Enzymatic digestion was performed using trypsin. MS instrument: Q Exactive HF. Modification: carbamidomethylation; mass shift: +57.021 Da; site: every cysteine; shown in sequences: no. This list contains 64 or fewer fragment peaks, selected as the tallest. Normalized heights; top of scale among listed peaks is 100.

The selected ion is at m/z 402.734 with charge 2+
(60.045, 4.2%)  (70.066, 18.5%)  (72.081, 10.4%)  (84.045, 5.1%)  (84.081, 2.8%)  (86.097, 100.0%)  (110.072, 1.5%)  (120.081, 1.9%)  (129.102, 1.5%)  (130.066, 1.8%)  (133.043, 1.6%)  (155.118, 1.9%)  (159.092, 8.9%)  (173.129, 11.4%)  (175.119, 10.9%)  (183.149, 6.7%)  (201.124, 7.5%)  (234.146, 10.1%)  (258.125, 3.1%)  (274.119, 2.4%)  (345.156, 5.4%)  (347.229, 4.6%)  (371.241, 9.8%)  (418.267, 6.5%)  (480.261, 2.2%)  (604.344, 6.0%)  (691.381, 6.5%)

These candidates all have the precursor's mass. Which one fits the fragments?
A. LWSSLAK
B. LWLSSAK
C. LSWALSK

C = LSWALSK. Matched ions (b and y): 2 for A, 1 for B and 6 for C.

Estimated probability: 0.99
Fragment ions: y(2) = 234.15, y(3) = 347.23, y(4) = 418.27, y(5) = 604.34, y(6) = 691.38, b(2) = 201.12, y(1)-H2O = 129.10, a(2) = 173.13, internal WA = 258.13, internal SW = 274.12, internal SWA = 345.16, imm. S = 60.05, imm. K-NH3 = 84.08, imm. L/I = 86.10, imm. W = 159.09